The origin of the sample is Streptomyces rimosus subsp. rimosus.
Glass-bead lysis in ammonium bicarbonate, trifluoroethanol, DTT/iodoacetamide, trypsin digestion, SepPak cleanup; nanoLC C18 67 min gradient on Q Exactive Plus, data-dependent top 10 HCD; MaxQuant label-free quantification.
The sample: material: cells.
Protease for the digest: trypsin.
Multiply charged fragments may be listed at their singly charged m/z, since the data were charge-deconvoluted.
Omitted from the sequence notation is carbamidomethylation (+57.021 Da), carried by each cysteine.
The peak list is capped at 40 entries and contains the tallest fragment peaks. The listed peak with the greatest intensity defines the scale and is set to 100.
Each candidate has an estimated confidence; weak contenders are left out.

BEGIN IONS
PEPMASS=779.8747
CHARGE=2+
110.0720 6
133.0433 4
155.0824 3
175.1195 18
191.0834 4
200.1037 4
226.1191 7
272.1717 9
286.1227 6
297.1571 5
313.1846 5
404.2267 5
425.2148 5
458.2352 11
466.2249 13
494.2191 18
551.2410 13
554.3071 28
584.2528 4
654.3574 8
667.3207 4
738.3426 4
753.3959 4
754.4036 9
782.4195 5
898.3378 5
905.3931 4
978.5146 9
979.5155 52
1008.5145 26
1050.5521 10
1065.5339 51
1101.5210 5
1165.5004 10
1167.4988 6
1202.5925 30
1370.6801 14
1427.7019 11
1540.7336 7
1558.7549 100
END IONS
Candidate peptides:
- MGPAHGPEGAPVPADR	99%
Chemical formula: C66H103N21O21S
Calculated monoisotopic mass: 1557.7358 Da
Precursor error: -0.6 ppm
From protein: Trehalase (SRIMR7_32315, A0ABY3Z963)
Position in protein: 76-91
Identified fragments:
* 175.12 = y1+
* 458.24 = y4+
* 654.36 = y6+
* 782.42 = y8+
* 1008.51 = y10+
* 1065.53 = y11+
* 1202.59 = y12+
* 1370.68 = y14+
* 1427.70 = y15+
* 286.12 = b3+
* 494.22 = b5+
* 551.24 = b6+
* 905.39 = b10+
* 1101.52 = b12+
* 466.22 = a5+
* 1558.75 = parent+
* 155.08 = GP internal
* 226.12 = GPA internal
* 110.07 = Imm-H